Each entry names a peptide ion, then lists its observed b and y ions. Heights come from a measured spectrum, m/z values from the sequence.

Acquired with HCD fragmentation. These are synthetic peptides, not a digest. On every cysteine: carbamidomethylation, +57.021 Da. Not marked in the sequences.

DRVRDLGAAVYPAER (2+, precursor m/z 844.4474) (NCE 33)
175.119 (520) <y1>,
272.135 (40) <b2>,
472.251 (130) <y4>,
527.305 (110) <b4>,
608.825 (60) <b11(2+)>,
635.315 (40) <y5>,
642.332 (90) <b5>,
708.883 (120) <y13(2+)>,
734.383 (40) <y6>,
757.392 (180) <b14(2+)>,
786.934 (1000) <y14(2+)>,
805.420 (170) <y7>,
933.479 (80) <y9>,
1046.563 (340) <y10>,
1161.590 (210) <y11>,
1216.643 (30) <b11>,
1513.776 (60) <b14>

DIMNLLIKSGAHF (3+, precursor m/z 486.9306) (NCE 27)
166.086 (130) <y1>,
229.118 (210) <b2>,
303.145 (40) <y2>,
380.211 (10) <y7(2+)>,
436.753 (20) <y8(2+)>,
493.295 (70) <y9(2+)>,
518.236 (60) <y5>,
550.317 (130) <y10(2+)>,
587.286 (10) <b5>,
615.837 (1000) <y11(2+)>,
646.331 (90) <y6>,
672.379 (10) <y12(2+)>,
759.415 (110) <y7>,
872.499 (80) <y8>,
985.583 (30) <y9>

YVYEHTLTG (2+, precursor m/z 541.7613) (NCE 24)
177.087 (320) <y2>,
263.139 (460) <b2>,
397.179 (20) <b6(2+)>,
410.695 (30) <y7(2+)>,
426.202 (20) <b3>,
453.721 (30) <b7(2+)>,
504.245 (140) <b8(2+)>,
528.278 (70) <y5>,
657.320 (80) <y6>,
793.352 (80) <b6>,
820.384 (1000) <y7>,
906.436 (220) <b7>,
919.452 (100) <y8>